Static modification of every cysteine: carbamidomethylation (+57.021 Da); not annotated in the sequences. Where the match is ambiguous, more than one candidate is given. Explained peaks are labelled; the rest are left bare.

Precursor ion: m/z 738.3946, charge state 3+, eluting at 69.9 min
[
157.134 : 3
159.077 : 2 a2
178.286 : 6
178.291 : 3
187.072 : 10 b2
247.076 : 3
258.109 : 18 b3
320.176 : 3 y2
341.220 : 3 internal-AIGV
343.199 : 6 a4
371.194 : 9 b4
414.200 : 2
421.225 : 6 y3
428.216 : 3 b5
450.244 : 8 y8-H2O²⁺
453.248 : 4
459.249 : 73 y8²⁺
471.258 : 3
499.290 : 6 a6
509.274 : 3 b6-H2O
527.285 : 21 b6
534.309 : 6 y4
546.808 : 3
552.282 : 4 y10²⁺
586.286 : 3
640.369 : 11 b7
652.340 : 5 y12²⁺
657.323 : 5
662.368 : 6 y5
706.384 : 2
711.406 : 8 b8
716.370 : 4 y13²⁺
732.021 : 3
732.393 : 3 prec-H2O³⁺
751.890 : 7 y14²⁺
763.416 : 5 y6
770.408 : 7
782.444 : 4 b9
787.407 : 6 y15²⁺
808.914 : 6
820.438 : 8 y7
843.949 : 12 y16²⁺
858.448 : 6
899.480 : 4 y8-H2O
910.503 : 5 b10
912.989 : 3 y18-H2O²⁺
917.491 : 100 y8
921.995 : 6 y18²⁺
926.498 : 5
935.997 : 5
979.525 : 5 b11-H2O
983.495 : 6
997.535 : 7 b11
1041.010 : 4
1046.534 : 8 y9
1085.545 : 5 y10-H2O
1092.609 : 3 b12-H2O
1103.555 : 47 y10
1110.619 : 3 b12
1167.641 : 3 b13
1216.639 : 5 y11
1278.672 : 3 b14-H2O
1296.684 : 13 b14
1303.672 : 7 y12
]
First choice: GEAIGVIAAQSIGEPGTQLTMR[+14.0157] (85%)
Elemental formula: C94H161N27O32S; Matched intensity: 86%; Bonds covered: 19 of 21; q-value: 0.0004; Protein match: DNA-directed RNA polymerase subunit beta' (rpoC, P0A8T8); Position in protein: 912-933; Order not fixed by the main ion series: G1-E2, M21-R22

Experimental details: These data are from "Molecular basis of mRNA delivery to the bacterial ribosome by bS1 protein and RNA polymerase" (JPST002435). This one is from Escherichia coli. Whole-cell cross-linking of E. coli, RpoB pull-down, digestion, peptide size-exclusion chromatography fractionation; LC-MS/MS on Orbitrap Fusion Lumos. Sample conditions: fraction: peptide SEC fraction 8. Peptides were generated by digestion with trypsin. The measurements used Orbitrap Fusion Lumos as the mass spectrometer and HCD for fragmentation.